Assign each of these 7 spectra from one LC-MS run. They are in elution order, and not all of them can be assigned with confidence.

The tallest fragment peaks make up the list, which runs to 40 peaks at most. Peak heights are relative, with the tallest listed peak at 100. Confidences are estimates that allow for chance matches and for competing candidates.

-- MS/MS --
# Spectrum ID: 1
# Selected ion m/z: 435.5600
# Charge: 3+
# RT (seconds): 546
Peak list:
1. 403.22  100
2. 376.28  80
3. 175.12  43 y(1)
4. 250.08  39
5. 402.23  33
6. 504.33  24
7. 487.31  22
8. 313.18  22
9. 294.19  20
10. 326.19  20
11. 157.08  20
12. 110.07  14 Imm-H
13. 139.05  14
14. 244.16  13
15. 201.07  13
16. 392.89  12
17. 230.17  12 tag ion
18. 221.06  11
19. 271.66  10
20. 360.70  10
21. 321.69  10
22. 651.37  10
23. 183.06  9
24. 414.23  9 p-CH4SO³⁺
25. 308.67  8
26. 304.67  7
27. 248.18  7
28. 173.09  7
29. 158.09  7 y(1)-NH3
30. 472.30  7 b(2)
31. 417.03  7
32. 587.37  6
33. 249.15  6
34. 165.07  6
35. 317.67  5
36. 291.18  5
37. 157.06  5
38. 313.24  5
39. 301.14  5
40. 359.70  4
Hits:
- [+229.1629]-IEHM[+15.9949]QM[+15.9949]VR: probable, 90%
Observed mass: 1303.658 Da; Stretches of unproven order: I1-E2, H3-V7

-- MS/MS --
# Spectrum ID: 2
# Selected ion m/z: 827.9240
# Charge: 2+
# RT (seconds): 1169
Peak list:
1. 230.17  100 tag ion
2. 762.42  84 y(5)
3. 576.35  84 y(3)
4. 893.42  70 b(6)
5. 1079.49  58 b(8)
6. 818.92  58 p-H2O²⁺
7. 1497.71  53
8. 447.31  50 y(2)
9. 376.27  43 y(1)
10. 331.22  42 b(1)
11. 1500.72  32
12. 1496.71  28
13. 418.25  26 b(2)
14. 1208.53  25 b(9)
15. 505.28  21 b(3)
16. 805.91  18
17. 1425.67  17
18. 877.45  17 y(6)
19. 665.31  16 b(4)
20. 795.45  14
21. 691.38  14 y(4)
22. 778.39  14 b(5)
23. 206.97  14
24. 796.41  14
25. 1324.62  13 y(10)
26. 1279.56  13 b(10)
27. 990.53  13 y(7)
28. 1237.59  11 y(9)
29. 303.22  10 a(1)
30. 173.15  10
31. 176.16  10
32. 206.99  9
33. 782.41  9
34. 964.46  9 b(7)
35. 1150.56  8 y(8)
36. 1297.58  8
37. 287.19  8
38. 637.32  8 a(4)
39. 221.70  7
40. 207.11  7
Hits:
- [+229.1629]-TSSC[+57.0215]LDADEAK[+229.1629]: secure, 99%
Taxon: Oceanidesulfovibrio marinus; Observed mass: 1653.833 Da; Stretches of unproven order: none

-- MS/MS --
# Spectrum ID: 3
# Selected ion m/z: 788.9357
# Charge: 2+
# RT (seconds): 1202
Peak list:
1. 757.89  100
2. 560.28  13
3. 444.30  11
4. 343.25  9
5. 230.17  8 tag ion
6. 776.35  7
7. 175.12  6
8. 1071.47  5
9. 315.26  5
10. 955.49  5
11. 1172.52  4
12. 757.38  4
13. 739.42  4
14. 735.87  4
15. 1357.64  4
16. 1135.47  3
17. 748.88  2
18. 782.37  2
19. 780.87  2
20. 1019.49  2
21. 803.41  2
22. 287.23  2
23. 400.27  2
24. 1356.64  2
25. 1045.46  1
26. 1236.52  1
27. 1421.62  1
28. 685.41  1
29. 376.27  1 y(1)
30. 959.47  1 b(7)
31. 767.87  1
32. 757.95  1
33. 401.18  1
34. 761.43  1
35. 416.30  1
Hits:
- [+229.1629]-ESGQVNDIEK[+229.1629]: uncertain, 60%
- another sequence or form: uncertain, 40%
Observed mass: 1575.857 Da
Probably mixed in: [+229.1629]-ITPM[+15.9949]DTDAANER, 2+, precursor 789.89. Ions: y(1) 175.12, b(2) 444.30, y(5) 560.28, y(7) 776.35, b(5) 803.41, b(7) 1019.49, y(10) 1135.47, y(11) 1236.52

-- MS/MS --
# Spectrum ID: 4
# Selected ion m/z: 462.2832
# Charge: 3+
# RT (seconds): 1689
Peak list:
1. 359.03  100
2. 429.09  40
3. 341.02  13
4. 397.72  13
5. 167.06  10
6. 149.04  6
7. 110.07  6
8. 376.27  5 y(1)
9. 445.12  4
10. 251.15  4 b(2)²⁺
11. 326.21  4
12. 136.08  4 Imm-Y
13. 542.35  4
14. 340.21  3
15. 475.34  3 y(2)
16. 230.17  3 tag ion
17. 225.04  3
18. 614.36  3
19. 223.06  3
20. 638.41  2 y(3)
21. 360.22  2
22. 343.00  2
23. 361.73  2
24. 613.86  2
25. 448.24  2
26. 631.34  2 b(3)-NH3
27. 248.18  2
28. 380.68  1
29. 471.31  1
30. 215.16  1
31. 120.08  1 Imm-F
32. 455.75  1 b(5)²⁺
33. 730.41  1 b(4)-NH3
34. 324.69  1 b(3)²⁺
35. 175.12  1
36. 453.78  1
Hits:
- [+229.1629]-RDFVYVK[+229.1629]: probable, 90%
Taxon: Oceanidesulfovibrio marinus; Observed mass: 1383.828 Da; Stretches of unproven order: R1-D2

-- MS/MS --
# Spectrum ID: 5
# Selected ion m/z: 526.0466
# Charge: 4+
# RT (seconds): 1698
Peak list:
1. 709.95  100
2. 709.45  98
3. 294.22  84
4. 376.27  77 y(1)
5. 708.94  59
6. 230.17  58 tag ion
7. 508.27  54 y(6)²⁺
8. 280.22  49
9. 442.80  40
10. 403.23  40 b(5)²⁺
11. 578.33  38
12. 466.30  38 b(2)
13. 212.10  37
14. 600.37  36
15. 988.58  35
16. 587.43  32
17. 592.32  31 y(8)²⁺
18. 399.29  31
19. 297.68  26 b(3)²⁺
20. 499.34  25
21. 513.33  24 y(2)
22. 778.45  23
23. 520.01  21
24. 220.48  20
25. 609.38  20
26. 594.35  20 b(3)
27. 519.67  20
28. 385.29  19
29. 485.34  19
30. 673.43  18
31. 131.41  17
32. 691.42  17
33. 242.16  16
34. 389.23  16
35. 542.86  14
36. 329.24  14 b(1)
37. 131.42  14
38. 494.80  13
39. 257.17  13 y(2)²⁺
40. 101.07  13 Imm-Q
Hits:
- [+229.1629]-VHQPNLPAPEFEHK[+229.1629]: secure, 99%
Observed mass: 2100.157 Da; Stretches of unproven order: P4-N5, P7-A8, P9-E12

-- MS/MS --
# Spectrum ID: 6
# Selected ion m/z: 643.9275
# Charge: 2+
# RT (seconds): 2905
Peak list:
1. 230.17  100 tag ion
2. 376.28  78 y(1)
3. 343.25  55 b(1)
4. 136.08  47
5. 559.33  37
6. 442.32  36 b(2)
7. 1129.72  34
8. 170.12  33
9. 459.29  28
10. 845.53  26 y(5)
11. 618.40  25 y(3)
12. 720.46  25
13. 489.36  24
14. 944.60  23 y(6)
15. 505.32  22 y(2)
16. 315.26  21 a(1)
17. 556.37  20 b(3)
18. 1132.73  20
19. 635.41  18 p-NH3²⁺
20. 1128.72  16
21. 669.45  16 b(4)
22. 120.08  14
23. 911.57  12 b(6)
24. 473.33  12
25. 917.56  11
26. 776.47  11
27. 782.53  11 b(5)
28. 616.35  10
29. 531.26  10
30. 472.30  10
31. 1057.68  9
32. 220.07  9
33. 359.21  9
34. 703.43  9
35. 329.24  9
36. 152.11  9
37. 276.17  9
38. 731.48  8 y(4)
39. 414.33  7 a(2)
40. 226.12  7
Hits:
- [+229.1629]-LVNLLEK[+229.1629]: secure, 99%
Taxon: Oceanidesulfovibrio marinus; Observed mass: 1285.840 Da; Stretches of unproven order: none

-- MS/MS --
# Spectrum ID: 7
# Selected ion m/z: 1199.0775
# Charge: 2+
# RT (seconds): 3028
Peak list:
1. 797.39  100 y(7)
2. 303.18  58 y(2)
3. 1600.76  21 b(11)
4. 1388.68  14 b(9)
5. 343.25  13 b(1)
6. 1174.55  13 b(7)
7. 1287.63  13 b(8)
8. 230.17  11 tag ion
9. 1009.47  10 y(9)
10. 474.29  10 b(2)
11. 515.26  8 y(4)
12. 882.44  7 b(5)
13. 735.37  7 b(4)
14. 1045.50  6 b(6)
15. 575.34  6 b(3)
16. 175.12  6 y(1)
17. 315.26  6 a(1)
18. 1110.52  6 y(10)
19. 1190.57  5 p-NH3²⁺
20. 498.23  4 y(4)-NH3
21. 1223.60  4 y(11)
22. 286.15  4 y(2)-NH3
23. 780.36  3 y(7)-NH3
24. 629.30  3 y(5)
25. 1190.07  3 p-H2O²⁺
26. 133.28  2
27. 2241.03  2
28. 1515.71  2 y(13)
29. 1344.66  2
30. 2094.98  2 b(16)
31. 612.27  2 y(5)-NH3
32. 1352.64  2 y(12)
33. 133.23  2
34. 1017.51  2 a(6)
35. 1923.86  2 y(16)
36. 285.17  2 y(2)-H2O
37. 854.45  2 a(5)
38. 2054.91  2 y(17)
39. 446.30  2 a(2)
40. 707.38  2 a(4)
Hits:
- [+229.1629]-LMTC[+57.0215]FYELTPDPANPDQR: secure, 99%
Observed mass: 2396.140 Da; Stretches of unproven order: P10-D11, P12-A13, P15-D16

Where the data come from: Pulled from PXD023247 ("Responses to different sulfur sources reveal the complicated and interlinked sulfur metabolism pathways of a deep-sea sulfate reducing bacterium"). Sample source (organism): Oceanidesulfovibrio marinus. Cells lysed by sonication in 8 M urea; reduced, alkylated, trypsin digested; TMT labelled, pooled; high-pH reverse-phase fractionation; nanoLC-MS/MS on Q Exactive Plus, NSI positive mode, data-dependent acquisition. Recorded for this sample: run type: fraction series; strain: CS1; material: cells. Proteins were subjected to digestion with trypsin. Run on Q Exactive Plus, fragmented with HCD.